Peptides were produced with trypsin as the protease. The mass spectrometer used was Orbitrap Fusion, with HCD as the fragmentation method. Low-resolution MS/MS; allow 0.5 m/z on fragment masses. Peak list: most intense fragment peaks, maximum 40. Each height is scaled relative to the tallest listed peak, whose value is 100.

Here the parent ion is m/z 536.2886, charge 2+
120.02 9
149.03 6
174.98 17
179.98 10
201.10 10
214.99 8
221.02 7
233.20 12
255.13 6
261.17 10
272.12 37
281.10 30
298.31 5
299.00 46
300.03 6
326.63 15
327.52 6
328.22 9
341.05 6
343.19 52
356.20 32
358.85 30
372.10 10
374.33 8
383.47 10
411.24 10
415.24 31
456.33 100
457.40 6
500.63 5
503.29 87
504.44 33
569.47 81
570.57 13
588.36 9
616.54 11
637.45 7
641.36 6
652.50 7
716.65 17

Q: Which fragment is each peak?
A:
m/z 174.98: y1
m/z 272.12: y2
m/z 343.19: y3
m/z 456.33: y4
m/z 569.47: y5
m/z 716.65: y6
m/z 358.85: y6 2+
m/z 415.24: y7 2+
m/z 356.20: b3
m/z 503.29: b4
m/z 616.54: b5
m/z 255.13: y2-NH3
m/z 214.99: a2
m/z 328.22: a3
m/z 588.36: a5
m/z 457.40: y4 13C
m/z 504.44: b4 13C
m/z 570.57: y5 13C

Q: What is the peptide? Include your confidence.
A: [-17.0265]-QMIM[+15.9949]ILAPR, probability 0.99